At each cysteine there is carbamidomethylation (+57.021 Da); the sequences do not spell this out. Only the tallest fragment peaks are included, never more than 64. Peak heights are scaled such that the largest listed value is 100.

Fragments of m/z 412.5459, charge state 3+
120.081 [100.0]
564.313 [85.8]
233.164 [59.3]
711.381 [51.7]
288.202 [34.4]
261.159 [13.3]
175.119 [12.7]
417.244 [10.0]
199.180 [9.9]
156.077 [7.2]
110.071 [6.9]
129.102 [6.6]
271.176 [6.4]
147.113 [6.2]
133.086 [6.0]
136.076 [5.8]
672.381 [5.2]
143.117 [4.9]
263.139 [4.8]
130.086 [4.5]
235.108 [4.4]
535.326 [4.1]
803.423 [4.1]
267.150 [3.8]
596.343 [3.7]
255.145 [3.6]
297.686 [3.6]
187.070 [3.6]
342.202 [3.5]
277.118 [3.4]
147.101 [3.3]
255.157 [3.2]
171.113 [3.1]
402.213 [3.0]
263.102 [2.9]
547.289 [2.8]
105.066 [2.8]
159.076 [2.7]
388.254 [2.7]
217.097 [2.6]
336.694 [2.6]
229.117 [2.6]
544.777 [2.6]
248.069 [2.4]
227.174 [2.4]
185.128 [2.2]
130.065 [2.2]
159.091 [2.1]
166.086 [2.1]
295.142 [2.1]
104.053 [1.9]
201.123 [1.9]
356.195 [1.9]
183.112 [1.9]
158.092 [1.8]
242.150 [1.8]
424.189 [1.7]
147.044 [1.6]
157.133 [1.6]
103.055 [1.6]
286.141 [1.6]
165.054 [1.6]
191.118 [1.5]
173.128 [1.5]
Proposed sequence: FDAVMHFAGLK
Certainty: 0.99
Molecular formula: C58H86N14O14S; Precursor error: -0.8 ppm; Matched intensity: 29%; Bonds covered: 7 of 10; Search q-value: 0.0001; Measured neutral mass: 1234.616 Da; Order not fixed by the main ion series: A3-V4, A8-L10
Peaks accounted for: imm M (104.053), imm H (110.071), imm F (120.081), y1-18 (129.102), y1-17 (130.086), y1 (147.113), a2 (235.108), int. AGL (242.150), b2 (263.102), int. DAV (286.141), y6(2+) (336.694), y4 (388.254), y7(2+) (402.213), y5 (535.326), y10(2+) (544.777), y6 (672.381), y7 (803.423)

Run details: The sample was taken from Arabidopsis thaliana. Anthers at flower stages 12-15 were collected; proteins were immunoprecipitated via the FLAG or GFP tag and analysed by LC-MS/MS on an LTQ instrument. Experimental condition: material: anthers; time: flower stage 12-15; genotype: QQS overexpression (35S:QQS-Flag); extract: anti-FLAG immunoprecipitation. Digestion was done with trypsin. Instrument used: LTQ. Fragmentation used: HCD.